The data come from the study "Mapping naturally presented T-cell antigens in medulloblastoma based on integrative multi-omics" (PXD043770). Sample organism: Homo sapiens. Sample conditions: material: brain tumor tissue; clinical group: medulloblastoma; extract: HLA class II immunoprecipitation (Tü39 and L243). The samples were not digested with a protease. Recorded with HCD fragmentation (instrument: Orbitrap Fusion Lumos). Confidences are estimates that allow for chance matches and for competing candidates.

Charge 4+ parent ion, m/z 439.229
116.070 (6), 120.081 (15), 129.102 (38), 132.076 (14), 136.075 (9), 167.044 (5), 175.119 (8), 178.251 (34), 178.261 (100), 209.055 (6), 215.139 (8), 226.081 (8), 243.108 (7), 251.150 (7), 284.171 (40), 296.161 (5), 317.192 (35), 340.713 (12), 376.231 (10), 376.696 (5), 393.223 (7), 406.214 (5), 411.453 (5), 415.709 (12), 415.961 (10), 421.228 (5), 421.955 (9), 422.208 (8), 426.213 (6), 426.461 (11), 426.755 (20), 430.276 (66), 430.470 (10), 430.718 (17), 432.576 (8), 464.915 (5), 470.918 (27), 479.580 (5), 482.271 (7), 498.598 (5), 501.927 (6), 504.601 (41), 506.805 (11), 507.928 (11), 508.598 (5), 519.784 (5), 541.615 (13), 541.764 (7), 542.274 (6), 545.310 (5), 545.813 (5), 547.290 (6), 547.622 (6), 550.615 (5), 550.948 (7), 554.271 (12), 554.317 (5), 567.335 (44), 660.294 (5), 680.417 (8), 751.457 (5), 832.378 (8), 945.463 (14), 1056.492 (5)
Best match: NQTDRTGETALHLAAR
Est. probability: 0.99
Matched intensity: 44% | Protein match: Neurogenic locus notch homolog protein 1 (NOTCH1, P46531) | Location: 1922-1937 | Observed mass: 1752.887 Da
Labelled peaks:
y(1)+ 175.119
b(2)-NH3+ 226.081
b(2)+ 243.108
int LH 251.150
y(5)++ 284.171
y(3)+ 317.192
y(6)++ 340.713
y(7)++ 376.231
int HLAA 393.223
y(8)++ 426.755
y(4)+ 430.276
y(12)+++ 432.576
y(13)+++ 470.918
y(9)-H2O++ 482.271
y(14)+++ 504.601
y(10)++ 519.784
y(15)+++ 547.290
y(15)+++ M+1 547.622
y(5)+ 567.335
y(6)+ 680.417
y(7)+ 751.457